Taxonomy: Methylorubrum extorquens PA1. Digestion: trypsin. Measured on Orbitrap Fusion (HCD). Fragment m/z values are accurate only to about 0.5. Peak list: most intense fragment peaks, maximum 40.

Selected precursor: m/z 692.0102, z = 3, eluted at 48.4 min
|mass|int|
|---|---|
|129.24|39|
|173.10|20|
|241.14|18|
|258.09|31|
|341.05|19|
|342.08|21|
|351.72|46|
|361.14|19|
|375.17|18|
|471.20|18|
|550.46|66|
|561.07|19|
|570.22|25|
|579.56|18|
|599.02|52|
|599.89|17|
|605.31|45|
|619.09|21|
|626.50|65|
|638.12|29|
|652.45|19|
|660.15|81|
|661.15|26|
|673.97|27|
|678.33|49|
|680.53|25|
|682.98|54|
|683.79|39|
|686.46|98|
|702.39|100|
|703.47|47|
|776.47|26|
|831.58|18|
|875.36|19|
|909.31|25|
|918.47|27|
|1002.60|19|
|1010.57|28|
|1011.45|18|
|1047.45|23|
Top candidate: QETQEIAKVESEPMLEGR, fairly confident, 90%
Mods: none; Calculated monoisotopic mass: 2073.0048 Da; Intensity explained: 35%; Backbone bonds with an ion: 7 of 17; Protein match: Translation initiation factor IF-3 (infC, B7KV98); Residues: 147-164
Peaks accounted for: 702.39: y6, 703.47: y6 iso1, 351.72: y6++, 605.31: y5, 258.09: b2, 638.12: y11++, 1010.57: b9-NH3, 918.47: y8, 909.31: y16++, 1047.45: y9, 342.08: b3-NH3, 361.14: y3, 1011.45: b9-NH3 iso1, 241.14: b2-NH3